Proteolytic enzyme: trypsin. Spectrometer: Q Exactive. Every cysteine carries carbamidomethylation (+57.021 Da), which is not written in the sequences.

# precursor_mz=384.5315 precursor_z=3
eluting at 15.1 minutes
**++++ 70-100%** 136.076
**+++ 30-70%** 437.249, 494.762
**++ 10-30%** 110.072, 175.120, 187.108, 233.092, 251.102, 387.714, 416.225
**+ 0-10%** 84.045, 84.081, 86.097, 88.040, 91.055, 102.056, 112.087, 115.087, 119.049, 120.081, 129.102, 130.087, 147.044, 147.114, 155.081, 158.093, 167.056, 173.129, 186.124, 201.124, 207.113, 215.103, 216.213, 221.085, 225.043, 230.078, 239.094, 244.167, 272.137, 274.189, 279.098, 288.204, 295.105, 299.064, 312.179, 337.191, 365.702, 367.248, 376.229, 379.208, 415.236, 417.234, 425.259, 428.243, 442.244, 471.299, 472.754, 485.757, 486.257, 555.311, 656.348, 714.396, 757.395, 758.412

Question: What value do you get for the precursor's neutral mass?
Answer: 1150.573 Da. Working: subtract the proton mass 1.00728 from the m/z, then multiply by 3.

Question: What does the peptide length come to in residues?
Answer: A total of 10 residues.

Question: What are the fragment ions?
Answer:
mz,ion
175.120,y1
416.225,y4
337.191,y6^2+
387.714,y7^2+
437.249,y8^2+
494.762,y9^2+
279.098,b2
158.093,y1-17
656.348,y6-17
757.395,y7-17
428.243,y8-18^2+
485.757,y9-18^2+
251.102,a2
173.129,int(VT-28)
187.108,int(DV-28)
201.124,int(VT)
215.103,int(DV)
442.244,int(TRPS)
88.040,immonium D
112.087,immonium R-17
136.076,immonium Y
486.257,y9-18^2+ iso1

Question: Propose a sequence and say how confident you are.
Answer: YDVTTRPSGR (near certain)

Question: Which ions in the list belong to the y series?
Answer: y1, y4, y6, y7, y8 and y9.